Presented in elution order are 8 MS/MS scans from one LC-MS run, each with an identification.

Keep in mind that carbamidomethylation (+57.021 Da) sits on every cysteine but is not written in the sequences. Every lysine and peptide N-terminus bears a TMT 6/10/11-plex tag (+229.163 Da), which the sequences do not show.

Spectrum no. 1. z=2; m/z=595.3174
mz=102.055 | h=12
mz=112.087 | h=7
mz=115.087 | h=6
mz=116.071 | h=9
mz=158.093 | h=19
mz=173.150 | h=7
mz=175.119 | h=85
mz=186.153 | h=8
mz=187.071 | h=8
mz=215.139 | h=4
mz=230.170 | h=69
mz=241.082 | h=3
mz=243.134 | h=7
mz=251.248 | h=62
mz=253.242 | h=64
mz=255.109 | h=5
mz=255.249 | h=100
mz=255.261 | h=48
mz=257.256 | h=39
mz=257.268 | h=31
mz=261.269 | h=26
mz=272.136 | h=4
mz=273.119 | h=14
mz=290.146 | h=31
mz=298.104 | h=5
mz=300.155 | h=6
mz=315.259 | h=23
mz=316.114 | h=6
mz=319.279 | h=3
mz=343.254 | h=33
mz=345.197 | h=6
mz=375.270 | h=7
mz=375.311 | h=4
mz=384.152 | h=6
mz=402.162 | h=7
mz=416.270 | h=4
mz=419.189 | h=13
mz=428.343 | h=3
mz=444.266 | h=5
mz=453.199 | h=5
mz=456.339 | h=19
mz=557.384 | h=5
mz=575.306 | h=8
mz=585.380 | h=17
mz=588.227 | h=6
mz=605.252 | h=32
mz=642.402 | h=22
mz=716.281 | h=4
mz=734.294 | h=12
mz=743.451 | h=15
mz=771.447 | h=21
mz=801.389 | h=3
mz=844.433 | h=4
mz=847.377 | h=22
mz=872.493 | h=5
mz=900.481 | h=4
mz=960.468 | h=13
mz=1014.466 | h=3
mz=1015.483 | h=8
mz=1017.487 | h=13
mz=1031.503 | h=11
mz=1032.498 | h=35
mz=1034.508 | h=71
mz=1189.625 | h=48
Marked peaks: 175.119 (y1 +R); 290.146 (y2 +D); 419.189 (y3 +E); 605.252 (y5 +GE); 734.294 (y6 +E); 847.377 (y7 +L); 343.254 (b1 +L); 456.339 (b2 +L); 585.380 (b3 +E); 642.402 (b4 +G); 771.447 (b5 +E); 900.481 (b6 +E); 158.093 (y1-NH3); 272.136 (y2-H2O); 273.119 (y2-NH3); 402.162 (y3-NH3); 588.227 (y5-NH3); 716.281 (y6-H2O); 315.259 (a1); 428.343 (a2); 557.384 (a3); 743.451 (a5); 872.493 (a6); 1189.625 (precursor); 298.104 (internal EGE-H2O); 300.155 (internal LEG); 316.114 (internal EGE); 102.055 (imm. E); 112.087 (imm. R-NH3); 230.170 (whole tag)
What it could be:
* LLEGEEDR (0.99)
Precursor mass error: +1.1 ppm | Share of listed intensity explained: 47% | Cleavages seen: 7 of 7 | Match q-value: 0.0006 | Residues whose order the peaks leave open: none

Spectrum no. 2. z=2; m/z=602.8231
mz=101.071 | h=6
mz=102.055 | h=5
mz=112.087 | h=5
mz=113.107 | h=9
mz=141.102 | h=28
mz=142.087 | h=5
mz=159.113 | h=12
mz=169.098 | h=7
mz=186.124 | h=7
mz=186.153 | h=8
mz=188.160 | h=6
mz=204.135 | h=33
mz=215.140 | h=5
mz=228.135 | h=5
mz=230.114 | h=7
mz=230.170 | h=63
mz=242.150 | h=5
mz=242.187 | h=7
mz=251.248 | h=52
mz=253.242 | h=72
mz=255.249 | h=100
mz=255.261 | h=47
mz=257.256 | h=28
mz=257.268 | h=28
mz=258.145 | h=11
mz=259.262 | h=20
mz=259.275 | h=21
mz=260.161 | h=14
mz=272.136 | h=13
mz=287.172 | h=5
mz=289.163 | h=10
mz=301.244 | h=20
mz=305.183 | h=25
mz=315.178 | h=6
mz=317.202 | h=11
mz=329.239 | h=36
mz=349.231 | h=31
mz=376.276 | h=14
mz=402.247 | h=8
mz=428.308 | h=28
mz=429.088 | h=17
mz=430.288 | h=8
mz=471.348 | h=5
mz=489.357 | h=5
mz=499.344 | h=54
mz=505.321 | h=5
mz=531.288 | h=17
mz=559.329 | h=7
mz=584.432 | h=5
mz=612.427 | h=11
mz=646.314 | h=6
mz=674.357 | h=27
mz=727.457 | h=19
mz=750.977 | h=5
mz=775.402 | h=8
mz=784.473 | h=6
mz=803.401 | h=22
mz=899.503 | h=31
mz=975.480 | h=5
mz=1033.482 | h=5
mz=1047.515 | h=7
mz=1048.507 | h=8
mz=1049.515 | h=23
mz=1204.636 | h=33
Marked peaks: 289.163 (y2 +NR); 402.247 (y3 +I); 531.288 (y4 +E); 646.314 (y5 +D); 317.202 (b1 +S); 430.288 (b2 +L); 559.329 (b3 +E); 674.357 (b4 +D); 803.401 (b5 +E); 272.136 (y2-NH3); 775.402 (a5); 1204.636 (precursor); 102.055 (imm. E); 112.087 (imm. R-NH3); 230.170 (whole tag)
What it could be:
* SLEDEINR (0.90)
Precursor mass error: +1.5 ppm | Share of listed intensity explained: 21% | Cleavages seen: 6 of 7 | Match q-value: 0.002 | Residues whose order the peaks leave open: N7-R8

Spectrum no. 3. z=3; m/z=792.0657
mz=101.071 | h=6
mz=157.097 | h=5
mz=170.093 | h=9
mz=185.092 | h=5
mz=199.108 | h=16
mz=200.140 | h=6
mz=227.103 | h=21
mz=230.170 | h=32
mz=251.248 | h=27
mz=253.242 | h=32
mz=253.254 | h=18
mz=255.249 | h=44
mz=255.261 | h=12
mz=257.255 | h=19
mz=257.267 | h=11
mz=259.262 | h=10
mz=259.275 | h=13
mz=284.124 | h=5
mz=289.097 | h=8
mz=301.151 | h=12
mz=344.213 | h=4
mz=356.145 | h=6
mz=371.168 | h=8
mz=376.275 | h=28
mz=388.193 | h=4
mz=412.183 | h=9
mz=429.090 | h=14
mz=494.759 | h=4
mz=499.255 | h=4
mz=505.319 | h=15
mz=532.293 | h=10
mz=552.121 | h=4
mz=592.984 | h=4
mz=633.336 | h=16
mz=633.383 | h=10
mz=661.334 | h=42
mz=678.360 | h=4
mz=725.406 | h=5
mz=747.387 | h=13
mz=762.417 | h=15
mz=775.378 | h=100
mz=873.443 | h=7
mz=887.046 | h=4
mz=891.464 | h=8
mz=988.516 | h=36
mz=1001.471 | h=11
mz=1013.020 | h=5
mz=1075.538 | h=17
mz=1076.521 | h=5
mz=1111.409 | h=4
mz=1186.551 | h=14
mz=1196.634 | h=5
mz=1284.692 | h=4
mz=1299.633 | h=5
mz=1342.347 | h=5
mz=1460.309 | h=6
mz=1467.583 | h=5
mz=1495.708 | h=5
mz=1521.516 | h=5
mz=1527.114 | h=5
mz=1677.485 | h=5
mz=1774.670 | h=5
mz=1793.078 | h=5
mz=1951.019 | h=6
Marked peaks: 376.275 (y1 +K); 505.319 (y2 +E); 633.383 (y3 +Q); 762.417 (y4 +E); 891.464 (y5 +E); 988.516 (y6 +P); 494.759 (y6++); 1075.538 (y7 +S); 344.213 (b1 +N); 532.293 (b3 +TS); 661.334 (b4 +E); 775.378 (b5 +N); 1001.471 (b7 +PE); 1186.551 (b9 +GQ); 1299.633 (b10 +L); 873.443 (y5-H2O); 678.360 (y10-H2O++); 633.336 (a4); 747.387 (a5); 157.097 (internal SP-CO); 185.092 (internal SP); 199.108 (internal PE-CO); 227.103 (internal PE); 284.124 (internal PEG); 356.145 (internal PEE); 412.183 (internal PEGQ); 101.071 (imm. Q); 230.170 (whole tag)
What it could be:
* NTSENPEGQLSPEEQEK (0.99)
Precursor mass error: +2.2 ppm | Share of listed intensity explained: 58% | Cleavages seen: 13 of 16 | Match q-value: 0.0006 | Protein match: Zinc finger protein 185-like (A0A3Q2GQT5) | Residues whose order the peaks leave open: T2-S3, P6-E7, G8-Q9

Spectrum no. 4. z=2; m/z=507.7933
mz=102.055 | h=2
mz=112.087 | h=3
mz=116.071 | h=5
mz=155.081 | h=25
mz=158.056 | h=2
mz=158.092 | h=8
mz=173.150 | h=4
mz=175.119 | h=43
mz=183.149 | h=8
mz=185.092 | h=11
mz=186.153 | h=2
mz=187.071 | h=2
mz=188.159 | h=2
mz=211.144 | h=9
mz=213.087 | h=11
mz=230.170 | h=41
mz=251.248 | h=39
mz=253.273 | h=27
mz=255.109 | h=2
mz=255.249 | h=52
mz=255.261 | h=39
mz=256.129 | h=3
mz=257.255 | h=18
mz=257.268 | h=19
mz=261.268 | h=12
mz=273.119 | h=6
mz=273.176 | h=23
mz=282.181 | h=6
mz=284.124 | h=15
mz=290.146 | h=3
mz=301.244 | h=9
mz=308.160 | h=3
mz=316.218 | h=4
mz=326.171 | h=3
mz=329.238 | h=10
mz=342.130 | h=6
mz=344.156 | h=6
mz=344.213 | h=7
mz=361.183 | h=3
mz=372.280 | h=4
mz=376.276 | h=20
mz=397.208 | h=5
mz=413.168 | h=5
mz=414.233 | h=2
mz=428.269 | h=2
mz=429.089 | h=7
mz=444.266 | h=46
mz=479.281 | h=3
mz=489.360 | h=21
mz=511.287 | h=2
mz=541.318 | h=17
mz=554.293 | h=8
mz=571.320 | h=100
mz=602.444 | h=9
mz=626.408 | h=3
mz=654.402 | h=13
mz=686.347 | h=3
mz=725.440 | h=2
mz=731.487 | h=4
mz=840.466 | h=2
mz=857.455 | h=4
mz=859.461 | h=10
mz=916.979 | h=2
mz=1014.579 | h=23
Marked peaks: 175.119 (y1 +R); 290.146 (y2 +D); 361.183 (y3 +A); 571.320 (y5 +PL); 686.347 (y6 +D); 329.238 (b1 +V); 444.266 (b2 +D); 541.318 (b3 +P); 654.402 (b4 +L); 725.440 (b5 +A); 840.466 (b6 +D); 158.092 (y1-NH3); 273.119 (y2-NH3); 344.156 (y3-NH3); 554.293 (y5-NH3); 301.244 (a1); 626.408 (a4); 1014.579 (precursor); 282.181 (internal PLA); 326.171 (internal DPL); 397.208 (internal DPLA); 112.087 (imm. R-NH3); 230.170 (whole tag)
What it could be:
* VDPLADR (0.99)
Precursor mass error: +1.2 ppm | Share of listed intensity explained: 45% | Cleavages seen: 6 of 6 | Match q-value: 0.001 | Protein match: Major vault protein (A0A3Q2D114) | Residues whose order the peaks leave open: none

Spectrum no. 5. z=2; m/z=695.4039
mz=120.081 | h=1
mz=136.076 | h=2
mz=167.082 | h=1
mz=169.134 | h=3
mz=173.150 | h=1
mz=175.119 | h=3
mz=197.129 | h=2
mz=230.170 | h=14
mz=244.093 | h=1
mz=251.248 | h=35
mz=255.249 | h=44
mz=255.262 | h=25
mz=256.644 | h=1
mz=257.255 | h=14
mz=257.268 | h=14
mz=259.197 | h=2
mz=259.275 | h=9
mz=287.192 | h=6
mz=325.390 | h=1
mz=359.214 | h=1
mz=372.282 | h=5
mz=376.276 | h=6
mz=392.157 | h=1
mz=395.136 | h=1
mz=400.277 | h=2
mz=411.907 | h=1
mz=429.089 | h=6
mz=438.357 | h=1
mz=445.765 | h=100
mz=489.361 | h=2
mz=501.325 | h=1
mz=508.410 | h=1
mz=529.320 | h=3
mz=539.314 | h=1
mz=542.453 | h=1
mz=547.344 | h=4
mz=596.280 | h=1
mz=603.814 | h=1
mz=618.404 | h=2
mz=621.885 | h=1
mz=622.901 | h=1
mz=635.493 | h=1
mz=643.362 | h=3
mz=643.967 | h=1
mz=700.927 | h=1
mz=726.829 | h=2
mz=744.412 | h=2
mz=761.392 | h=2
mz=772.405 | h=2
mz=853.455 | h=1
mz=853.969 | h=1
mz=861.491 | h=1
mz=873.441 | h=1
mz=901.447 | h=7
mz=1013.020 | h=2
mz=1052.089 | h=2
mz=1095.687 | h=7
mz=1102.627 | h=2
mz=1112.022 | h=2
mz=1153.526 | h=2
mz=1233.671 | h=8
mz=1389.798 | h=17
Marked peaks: 376.276 (y1 +K); 489.361 (y2 +L); 618.404 (y3 +E); 861.491 (y5 +NE); 287.192 (b1 +G); 400.277 (b2 +I); 529.320 (b3 +E); 643.362 (b4 +N); 772.405 (b5 +E); 901.447 (b6 +E); 259.197 (a1); 372.282 (a2); 501.325 (a3); 744.412 (a5); 1389.798 (precursor); 230.170 (whole tag)
What it could be:
* GIENEELK (0.90)
Precursor mass error: +1.1 ppm | Share of listed intensity explained: 19% | Cleavages seen: 7 of 7 | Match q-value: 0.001 | Residues whose order the peaks leave open: none

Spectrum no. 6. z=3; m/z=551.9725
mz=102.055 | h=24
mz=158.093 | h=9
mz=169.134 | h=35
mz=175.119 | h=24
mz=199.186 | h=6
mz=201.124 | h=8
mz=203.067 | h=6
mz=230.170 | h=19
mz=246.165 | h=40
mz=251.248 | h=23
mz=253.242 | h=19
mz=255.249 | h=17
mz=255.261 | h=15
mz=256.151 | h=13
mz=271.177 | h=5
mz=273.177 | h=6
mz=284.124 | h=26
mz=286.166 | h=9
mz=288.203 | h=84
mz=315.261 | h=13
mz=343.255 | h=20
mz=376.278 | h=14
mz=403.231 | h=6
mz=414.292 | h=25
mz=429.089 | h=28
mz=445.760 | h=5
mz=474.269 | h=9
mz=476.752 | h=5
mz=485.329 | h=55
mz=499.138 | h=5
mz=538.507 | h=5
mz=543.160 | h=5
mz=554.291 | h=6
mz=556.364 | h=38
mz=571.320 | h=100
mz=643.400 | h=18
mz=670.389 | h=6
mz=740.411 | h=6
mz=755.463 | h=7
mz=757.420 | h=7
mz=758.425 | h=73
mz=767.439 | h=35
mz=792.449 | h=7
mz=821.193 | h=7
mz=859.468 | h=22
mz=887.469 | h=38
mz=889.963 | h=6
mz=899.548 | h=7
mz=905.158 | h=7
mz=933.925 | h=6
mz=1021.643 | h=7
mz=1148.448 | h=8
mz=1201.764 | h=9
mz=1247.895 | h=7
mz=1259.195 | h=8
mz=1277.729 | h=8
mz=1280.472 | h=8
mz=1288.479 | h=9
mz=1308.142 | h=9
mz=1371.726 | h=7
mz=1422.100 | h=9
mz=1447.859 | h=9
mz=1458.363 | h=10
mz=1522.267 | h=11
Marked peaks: 175.119 (y1 +R); 288.203 (y2 +L); 403.231 (y3 +D); 474.269 (y4 +A); 571.320 (y5 +P); 286.166 (y5++); 670.389 (y6 +V); 767.439 (y7 +P); 343.255 (b1 +I); 414.292 (b2 +A); 485.329 (b3 +A); 556.364 (b4 +A); 643.400 (b5 +S); 758.425 (b6 +D); 887.469 (b7 +E); 158.093 (y1-NH3); 271.177 (y2-NH3); 554.291 (y5-NH3); 740.411 (b6-H2O); 315.261 (a1); 859.468 (a7); 203.067 (internal SD); 284.124 (internal PAD); 102.055 (imm. E); 230.170 (whole tag)
What it could be:
* IAAASDEPVPADLR (0.99)
Precursor mass error: +1.2 ppm | Share of listed intensity explained: 62% | Cleavages seen: 13 of 13 | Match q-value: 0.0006 | Protein match: long-chain-fatty-acid--CoA ligase (A0A3Q2E6S1) | Residues whose order the peaks leave open: none

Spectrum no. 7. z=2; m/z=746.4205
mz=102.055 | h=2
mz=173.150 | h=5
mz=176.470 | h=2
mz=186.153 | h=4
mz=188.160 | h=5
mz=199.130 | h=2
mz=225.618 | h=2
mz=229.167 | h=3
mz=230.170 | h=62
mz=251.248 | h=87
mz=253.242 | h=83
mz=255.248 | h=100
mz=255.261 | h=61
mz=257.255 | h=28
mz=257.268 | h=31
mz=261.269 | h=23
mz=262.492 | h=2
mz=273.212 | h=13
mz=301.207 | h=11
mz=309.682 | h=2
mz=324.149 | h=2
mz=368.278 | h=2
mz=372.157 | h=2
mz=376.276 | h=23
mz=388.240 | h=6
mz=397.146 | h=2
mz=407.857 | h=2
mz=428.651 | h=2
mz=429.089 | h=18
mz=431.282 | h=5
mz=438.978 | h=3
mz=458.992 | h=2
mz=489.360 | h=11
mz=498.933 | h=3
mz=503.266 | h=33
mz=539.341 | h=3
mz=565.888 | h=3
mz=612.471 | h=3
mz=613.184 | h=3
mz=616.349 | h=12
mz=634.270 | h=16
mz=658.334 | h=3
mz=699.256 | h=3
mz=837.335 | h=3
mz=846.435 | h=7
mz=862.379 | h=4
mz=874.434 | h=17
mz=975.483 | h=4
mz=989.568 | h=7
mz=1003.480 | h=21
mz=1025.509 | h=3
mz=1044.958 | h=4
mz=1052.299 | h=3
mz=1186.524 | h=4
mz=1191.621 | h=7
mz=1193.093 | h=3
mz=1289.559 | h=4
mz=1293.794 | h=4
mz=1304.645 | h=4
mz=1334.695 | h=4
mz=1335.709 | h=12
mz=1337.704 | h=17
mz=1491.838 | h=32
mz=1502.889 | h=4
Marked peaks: 376.276 (y1 +K); 489.360 (y2 +L); 989.568 (y6); 1191.621 (y8 +SD); 301.207 (b1 +A); 388.240 (b2 +S); 503.266 (b3 +D); 616.349 (b4 +L); 874.434 (b6 +EE); 1003.480 (b7 +E); 273.212 (a1); 846.435 (a6); 975.483 (a7); 1491.838 (precursor); 102.055 (imm. E); 230.170 (whole tag)
What it could be:
* ASDLEEELK (0.98)
Precursor mass error: +2.1 ppm | Share of listed intensity explained: 31% | Cleavages seen: 7 of 8 | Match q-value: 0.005 | Residues whose order the peaks leave open: none

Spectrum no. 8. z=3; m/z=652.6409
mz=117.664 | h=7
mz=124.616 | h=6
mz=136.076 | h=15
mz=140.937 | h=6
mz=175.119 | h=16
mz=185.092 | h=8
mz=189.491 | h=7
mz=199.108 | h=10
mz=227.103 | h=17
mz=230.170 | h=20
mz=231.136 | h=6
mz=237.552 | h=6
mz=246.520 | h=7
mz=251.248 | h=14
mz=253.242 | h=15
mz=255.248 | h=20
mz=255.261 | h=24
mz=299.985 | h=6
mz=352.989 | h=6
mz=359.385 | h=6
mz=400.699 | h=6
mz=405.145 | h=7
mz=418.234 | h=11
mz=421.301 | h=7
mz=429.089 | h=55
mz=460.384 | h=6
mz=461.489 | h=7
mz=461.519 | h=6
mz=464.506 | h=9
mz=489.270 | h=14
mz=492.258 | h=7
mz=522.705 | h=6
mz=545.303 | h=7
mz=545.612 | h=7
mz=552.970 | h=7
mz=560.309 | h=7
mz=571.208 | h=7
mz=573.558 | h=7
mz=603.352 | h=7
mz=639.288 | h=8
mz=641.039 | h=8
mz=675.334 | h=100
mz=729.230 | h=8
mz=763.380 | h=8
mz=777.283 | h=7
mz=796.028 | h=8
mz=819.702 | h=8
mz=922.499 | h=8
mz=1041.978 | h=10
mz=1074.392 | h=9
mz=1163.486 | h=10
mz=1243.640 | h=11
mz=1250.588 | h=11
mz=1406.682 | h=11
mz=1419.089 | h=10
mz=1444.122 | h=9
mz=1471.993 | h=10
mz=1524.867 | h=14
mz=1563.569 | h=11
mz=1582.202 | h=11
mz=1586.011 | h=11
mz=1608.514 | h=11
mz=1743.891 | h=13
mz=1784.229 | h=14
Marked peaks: 175.119 (y1 +R); 545.303 (y5); 763.380 (y7 +SM); 418.234 (b2 +GM); 489.270 (b3 +A); 560.309 (b4 +A); 675.334 (b5 +D); 405.145 (internal SMGE); 136.076 (imm. Y); 230.170 (whole tag)
What it could be:
* GMAADPEEYSMGELAR (0.90)
Precursor mass error: +2.1 ppm | Share of listed intensity explained: 27% | Cleavages seen: 7 of 15 | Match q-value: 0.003 | Protein match: NADPH--cytochrome P450 reductase (POR, A0A3Q2CN51) | Residues whose order the peaks leave open: G1-M2, P6-Y9, S10-M11, G12-A15

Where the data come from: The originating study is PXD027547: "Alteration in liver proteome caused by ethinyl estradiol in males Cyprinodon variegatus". Source organism: Cyprinodon variegatus. The sample: run type: fraction series; material: liver; sex: male; TMT mix: 5 ethinyl estradiol 100 ng/L pools and 5 solvent control (DMSO) pools; time: 7 days exposure. For digestion, trypsin was used. Instrument for these spectra: LTQ Orbitrap Elite.